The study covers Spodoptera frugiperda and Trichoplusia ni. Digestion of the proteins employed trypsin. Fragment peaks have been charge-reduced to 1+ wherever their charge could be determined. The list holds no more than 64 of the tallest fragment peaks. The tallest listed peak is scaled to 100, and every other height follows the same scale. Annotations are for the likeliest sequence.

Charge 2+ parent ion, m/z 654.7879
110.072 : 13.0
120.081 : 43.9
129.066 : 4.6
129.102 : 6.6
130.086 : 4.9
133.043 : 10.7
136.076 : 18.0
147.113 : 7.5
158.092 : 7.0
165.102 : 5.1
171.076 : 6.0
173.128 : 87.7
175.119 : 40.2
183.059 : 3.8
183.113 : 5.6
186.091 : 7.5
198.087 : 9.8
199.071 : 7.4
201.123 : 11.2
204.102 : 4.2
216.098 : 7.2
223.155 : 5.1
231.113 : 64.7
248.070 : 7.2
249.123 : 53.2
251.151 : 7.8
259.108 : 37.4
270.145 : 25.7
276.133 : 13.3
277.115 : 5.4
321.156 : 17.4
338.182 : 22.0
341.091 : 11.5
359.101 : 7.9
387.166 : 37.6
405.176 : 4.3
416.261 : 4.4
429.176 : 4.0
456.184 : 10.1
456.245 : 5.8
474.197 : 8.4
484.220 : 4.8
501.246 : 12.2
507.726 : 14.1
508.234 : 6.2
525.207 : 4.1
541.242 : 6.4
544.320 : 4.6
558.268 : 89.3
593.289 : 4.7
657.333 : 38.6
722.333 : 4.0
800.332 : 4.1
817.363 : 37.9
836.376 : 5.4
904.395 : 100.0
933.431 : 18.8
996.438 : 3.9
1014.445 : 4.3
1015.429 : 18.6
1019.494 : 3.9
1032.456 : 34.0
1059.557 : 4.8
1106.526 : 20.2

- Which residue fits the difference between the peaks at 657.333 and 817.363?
  Gap of 160.030 observed, consistent with residue mass 160.031 for cysteine (C) with carbamidomethylation.

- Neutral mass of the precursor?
  Taking the proton mass 1.00728 off the m/z and then multiplying by 2 gives 1307.561 Da.

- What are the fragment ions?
  y(7) = 904.395; y(4) = 558.268; a(2) = 249.123; immonium F = 120.081; y(1) = 175.119; y(5) = 657.333; y(6) = 817.363; b(3)-H2O = 387.166; b(2)-H2O = 259.108; y(8) = 1032.456; y(2) = 338.182; y(8)-NH3 = 1015.429; immonium Y = 136.076; y(2)-NH3 = 321.156; y(8)-H2O^2 = 507.726; int(FQ) = 276.133; y(3) = 501.246; immonium C(cam) = 133.043; int(QS-H2O) = 198.087; b(4)-H2O = 474.197; int(QS) = 216.098; int(SC(+57.02)) = 248.070; y(1)-NH3 = 158.092; y(4)-NH3 = 541.242; b(2) = 277.115; y(3)-NH3 = 484.220; b(3) = 405.176; y(8)-H2O = 1014.445; y(6)-NH3 = 800.332

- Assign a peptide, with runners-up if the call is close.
  1. EFQSC(+57.02)VGYYR, 0.99

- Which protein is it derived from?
  Small ribosomal subunit protein mS29 (LOC118281813, A0A9R0DKL5, Spodoptera frugiperda), residues 329 to 338 (other genes whose proteins hold it: 1).

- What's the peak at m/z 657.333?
  mz=657.333; ion=y(5); description=the last 5 residues (VGYYR), charge 1+